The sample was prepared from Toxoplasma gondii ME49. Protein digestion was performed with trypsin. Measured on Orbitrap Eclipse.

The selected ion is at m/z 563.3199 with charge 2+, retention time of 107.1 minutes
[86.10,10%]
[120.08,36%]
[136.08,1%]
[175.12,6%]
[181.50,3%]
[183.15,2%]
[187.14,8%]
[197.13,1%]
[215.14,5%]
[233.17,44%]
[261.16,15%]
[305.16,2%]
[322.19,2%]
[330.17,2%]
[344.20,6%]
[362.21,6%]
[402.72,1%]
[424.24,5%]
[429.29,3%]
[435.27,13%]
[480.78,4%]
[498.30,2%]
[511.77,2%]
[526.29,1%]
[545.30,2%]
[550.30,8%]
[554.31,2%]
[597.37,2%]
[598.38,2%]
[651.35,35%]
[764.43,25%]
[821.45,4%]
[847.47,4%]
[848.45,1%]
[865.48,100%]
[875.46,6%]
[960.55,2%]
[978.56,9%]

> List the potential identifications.
FLTLTDLFR [very high, 99%]

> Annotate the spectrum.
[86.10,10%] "L/I immonium"
[120.08,36%] "F immonium"
[136.08,1%] "?"
[175.12,6%] "y1"
[181.50,3%] "?"
[183.15,2%] "?"
[187.14,8%] "int LT-CO"
[197.13,1%] "int LT-H2O"
[215.14,5%] "int LT"
[233.17,44%] "a2"
[261.16,15%] "b2"
[305.16,2%] "y2-NH3"
[322.19,2%] "y2"
[330.17,2%] "int LTD"
[344.20,6%] "b3-H2O"
[362.21,6%] "b3"
[402.72,1%] "?"
[424.24,5%] "y7-H2O++"
[429.29,3%] "?"
[435.27,13%] "y3"
[480.78,4%] "y8-H2O++"
[498.30,2%] "?"
[511.77,2%] "?"
[526.29,1%] "?"
[545.30,2%] "?"
[550.30,8%] "y4"
[554.31,2%] "p-H2O++"
[597.37,2%] "?"
[598.38,2%] "?"
[651.35,35%] "y5"
[764.43,25%] "y6"
[821.45,4%] "?"
[847.47,4%] "y7-H2O"
[848.45,1%] "y7-NH3"
[865.48,100%] "y7"
[875.46,6%] "?"
[960.55,2%] "y8-H2O"
[978.56,9%] "y8"

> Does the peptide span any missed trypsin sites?
None were missed.

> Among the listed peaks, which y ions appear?
y1, y2, y3, y4, y5, y6, y7 and y8.

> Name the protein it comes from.
Uncharacterized protein (TGME49_285250, A0A125YR93), residues 613 to 621.